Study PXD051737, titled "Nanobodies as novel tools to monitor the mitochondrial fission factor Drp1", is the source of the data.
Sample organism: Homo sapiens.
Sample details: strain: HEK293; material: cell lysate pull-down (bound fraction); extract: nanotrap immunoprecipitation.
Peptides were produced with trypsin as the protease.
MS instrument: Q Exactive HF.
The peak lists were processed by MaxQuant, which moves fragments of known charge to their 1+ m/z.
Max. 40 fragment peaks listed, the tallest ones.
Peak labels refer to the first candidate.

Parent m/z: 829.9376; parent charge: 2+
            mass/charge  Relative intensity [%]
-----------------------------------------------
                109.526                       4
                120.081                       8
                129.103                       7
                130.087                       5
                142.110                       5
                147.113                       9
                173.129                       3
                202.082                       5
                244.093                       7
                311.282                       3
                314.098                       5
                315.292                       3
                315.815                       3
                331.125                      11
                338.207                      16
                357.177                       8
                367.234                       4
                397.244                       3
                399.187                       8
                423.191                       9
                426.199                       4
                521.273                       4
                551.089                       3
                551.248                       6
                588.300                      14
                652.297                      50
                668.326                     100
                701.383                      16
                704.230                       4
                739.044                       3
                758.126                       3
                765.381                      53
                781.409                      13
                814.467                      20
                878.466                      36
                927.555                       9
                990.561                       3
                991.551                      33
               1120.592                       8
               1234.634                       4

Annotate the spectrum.
y1: 147.11
y3: 423.19
y4: 551.25
y5: 652.30
y6: 765.38
y7: 878.47
y8: 991.55
y9: 1120.59
y10: 1234.63
b3: 338.21
b6: 668.33
b7: 781.41
y1-H2O: 129.10
y1-NH3: 130.09
y5-CH4SO: 588.30
y6-CH4SO: 701.38
y7-CH4SO: 814.47
y8-CH4SO: 927.56
b5-H2O: 521.27
internal SN: 202.08
internal NE: 244.09
internal SNE: 331.13
internal NEL: 357.18

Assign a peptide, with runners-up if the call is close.
[Gln->pyro-Glu]-QLLSNELLLTQM[Oxidation]EK
Certainty: very high